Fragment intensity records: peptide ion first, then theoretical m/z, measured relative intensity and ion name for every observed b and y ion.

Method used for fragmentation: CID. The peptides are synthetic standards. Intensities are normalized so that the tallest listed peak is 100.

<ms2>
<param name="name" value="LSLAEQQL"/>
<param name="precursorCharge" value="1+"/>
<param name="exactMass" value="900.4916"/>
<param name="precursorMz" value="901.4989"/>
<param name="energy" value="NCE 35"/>
<mass>314.2074 385.2445 388.2191 514.2871 517.2617 588.2988 642.3457 701.3828 770.4043 788.4149</mass>
<height>3 2 10 7 4 9 39 26 100 11</height>
<annotation>"b3" "b4" "y3" "b5" "y4" "y5" "b6" "y6" "b7" "y7"</annotation>
</ms2>

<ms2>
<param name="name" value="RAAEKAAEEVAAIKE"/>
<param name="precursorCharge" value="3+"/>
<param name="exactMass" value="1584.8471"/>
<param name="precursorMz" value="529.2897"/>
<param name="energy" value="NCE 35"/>
<mass>195.1234 228.1455 276.1554 299.1826 314.1823 315.6947 349.7008 380.2160 389.2395 414.2221 428.2252 444.7373 460.2766 478.7434 480.2558 556.3202 563.7962 579.8219 599.3148 627.3573 630.3821 644.3432 655.8568 679.8618 698.3944 715.3803 719.9042 759.4247 827.4370 888.4673 956.4796 959.5044 1055.5480 1197.6222 1310.7063</mass>
<height>2 4 24 2 6 1 10 1 9 12 14 1 13 13 12 16 26 2 100 14 16 3 68 6 16 2 48 12 9 6 5 4 2 3 2</height>
<annotation>"y3^2" "b2" "y2" "b3" "b6^2" "y6^2" "b7^2" "y7^2" "y3" "b8^2" "b4" "y8^2" "y4" "b9^2" "y9^2" "b5" "b11^2" "y11^2" "b12^2" "b6" "y6" "y12^2" "b13^2" "y13^2" "b7" "y14^2" "b14^2" "y7" "b8" "y8" "b9" "y9" "b10" "b12" "b13"</annotation>
</ms2>

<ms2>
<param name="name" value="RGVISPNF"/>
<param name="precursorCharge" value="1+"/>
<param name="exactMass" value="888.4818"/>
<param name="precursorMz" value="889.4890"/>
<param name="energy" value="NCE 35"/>
<mass>280.1292 313.1983 377.1819 426.2823 464.2140 513.3143 577.2980 610.3671 676.3665 724.4100 733.3879</mass>
<height>5 7 37 13 19 37 2 22 1 100 11</height>
<annotation>"y2" "b3" "y3" "b4" "y4" "b5" "y5" "b6" "y6" "b7" "y7"</annotation>
</ms2>

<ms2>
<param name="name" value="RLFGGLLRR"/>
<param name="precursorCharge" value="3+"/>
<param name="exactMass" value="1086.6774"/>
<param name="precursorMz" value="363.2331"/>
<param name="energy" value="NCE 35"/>
<mass>175.1190 222.6557 270.1924 279.1977 307.7085 331.2201 336.2192 409.7534 417.2609 444.3041 457.2902 466.2954 474.2823 531.3038 644.3879 757.4719</mass>
<height>50 8 15 6 4 10 6 48 6 13 79 100 12 58 23 8</height>
<annotation>"y1" "y3^2" "b2" "y4^2" "y5^2" "y2" "y6^2" "y7^2" "b3" "y3" "b8^2" "y8^2" "b4" "b5" "b6" "b7"</annotation>
</ms2>

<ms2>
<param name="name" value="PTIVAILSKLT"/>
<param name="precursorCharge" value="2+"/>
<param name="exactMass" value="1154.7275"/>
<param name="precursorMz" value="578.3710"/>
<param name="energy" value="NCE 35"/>
<mass>199.1077 233.1496 312.1918 361.2445 373.2445 411.2602 422.7787 448.2766 462.2999 479.3208 482.2973 518.8419 561.3607 595.3813 674.4447 708.4655 745.4818 795.4974 844.5502 923.5924 957.6343 1036.6765</mass>
<height>3 8 4 11 2 9 2 18 21 7 16 100 71 42 10 17 20 16 9 53 3 32</height>
<annotation>"b2" "y2" "b3" "y3" "y7^2" "b4" "y8^2" "y4" "b9^2" "y9^2" "b5" "b10^2" "y5" "b6" "y6" "b7" "y7" "b8" "y8" "b9" "y9" "b10"</annotation>
</ms2>

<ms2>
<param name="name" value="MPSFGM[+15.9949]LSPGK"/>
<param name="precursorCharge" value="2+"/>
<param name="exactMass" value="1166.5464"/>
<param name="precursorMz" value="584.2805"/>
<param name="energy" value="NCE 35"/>
<mass>204.1343 229.1005 301.1870 316.1326 388.2191 426.7178 463.2010 470.2339 501.3031 518.7603 520.2224 648.3385 667.2578 705.3600 780.3419 852.4284 867.3739 939.4604 1021.4482 1036.5132</mass>
<height>3 6 34 4 21 4 5 8 8 100 6 6 4 30 12 15 21 31 3 24</height>
<annotation>"y2" "b2" "y3" "b3" "y4" "y8^2" "b4" "y9^2" "y5" "y10^2" "b5" "y6" "b6" "y7" "b7" "y8" "b8" "y9" "b10" "y10"</annotation>
</ms2>

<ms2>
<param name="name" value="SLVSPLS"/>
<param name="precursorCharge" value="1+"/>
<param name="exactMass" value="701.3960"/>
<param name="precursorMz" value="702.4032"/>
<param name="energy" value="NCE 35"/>
<mass>219.1339 300.1918 316.1867 387.2238 403.2187 484.2766 502.2871 597.3607</mass>
<height>2 2 100 10 52 10 15 58</height>
<annotation>"y2" "b3" "y3" "b4" "y4" "b5" "y5" "b6"</annotation>
</ms2>

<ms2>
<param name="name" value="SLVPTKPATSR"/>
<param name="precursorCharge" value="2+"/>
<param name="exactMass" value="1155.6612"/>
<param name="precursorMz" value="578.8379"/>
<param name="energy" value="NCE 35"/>
<mass>201.1234 300.1918 330.1954 380.7192 429.2456 478.7798 531.2885 659.3835 760.4312 857.4839 956.5524</mass>
<height>9 4 3 1 100 21 25 4 3 60 2</height>
<annotation>"b2" "b3" "y6^2" "y7^2" "y8^2" "y9^2" "y5" "y6" "y7" "y8" "y9"</annotation>
</ms2>

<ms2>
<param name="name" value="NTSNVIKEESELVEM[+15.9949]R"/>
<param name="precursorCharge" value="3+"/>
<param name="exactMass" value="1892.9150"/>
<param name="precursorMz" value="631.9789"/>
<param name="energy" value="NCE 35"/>
<mass>216.0979 275.6363 322.1544 332.1783 396.6996 417.1729 440.2157 443.7351 451.1969 504.7370 508.2564 516.2413 550.2654 551.7724 569.2582 616.2937 663.3494 672.8357 689.8478 722.3699 739.3820 757.4203 786.8912 792.3920 796.4034 839.9194 860.4089 879.4241 886.4629 890.4433 1008.4666 1015.5055 1102.5375 1231.5801 1344.6642</mass>
<height>9 3 14 6 2 2 6 2 80 1 10 13 100 36 3 36 51 100 34 68 11 3 22 13 26 84 14 17 4 3 1 7 3 7 2</height>
<annotation>"b2" "y4^2" "y2" "y5^2" "y6^2" "b4" "y7^2" "b8^2" "y3" "y8^2" "b9^2" "b5" "y4" "b10^2" "y9^2" "b11^2" "y5" "b12^2" "y11^2" "b13^2" "y12^2" "b7" "b14^2" "y6" "y13^2" "y14^2" "b15^2" "y7" "b8" "y15^2" "y8" "b9" "b10" "b11" "b12"</annotation>
</ms2>

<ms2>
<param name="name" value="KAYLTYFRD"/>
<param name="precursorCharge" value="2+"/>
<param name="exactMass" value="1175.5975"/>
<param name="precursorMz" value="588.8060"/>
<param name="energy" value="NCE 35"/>
<mass>200.1394 290.1459 300.6425 363.2027 370.7025 407.7083 437.2143 444.2367 476.2867 489.2400 522.2873 524.7585 577.3344 600.2776 701.3253 740.3978 814.4094 887.4662 977.4727 1048.5098</mass>
<height>4 3 1 6 2 1 10 1 20 5 14 7 20 23 100 6 46 3 61 69</height>
<annotation>"b2" "y2" "y4^2" "b3" "b6^2" "y6^2" "y3" "b7^2" "b4" "y7^2" "b8^2" "y8^2" "b5" "y4" "y5" "b6" "y6" "b7" "y7" "y8"</annotation>
</ms2>